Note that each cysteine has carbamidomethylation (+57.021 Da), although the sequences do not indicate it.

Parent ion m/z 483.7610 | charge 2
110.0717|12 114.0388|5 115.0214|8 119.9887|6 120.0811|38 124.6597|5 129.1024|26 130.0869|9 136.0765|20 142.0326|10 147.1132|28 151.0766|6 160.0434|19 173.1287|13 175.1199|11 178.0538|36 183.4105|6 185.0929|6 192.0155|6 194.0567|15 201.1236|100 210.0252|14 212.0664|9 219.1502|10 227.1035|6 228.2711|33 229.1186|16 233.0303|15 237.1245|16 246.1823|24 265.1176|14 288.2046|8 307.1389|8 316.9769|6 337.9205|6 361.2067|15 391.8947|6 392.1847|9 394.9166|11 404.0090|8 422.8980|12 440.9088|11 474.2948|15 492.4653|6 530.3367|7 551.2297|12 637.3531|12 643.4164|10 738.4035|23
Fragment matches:
129.1024	y1-H2O
130.0869	y1-NH3
136.0765	Y immonium
147.1132	y1
201.1236	a2
229.1186	b2
246.1823	y2
361.2067	y3
392.1847	internal YID
474.2948	y4
637.3531	y5
738.4035	y6
Candidates:
- DLTYIDVK: 0.99
Elemental formula: C44H71N9O15
Share of listed intensity explained: 41%
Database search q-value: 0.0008

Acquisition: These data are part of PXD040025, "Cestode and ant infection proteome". Derived from Temnothorax nylanderi. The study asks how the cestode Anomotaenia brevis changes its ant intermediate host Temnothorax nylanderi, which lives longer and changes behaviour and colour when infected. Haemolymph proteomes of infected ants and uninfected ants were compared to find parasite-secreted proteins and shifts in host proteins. Protease used: trypsin. Instrument: Q Exactive HF (fragmentation by HCD).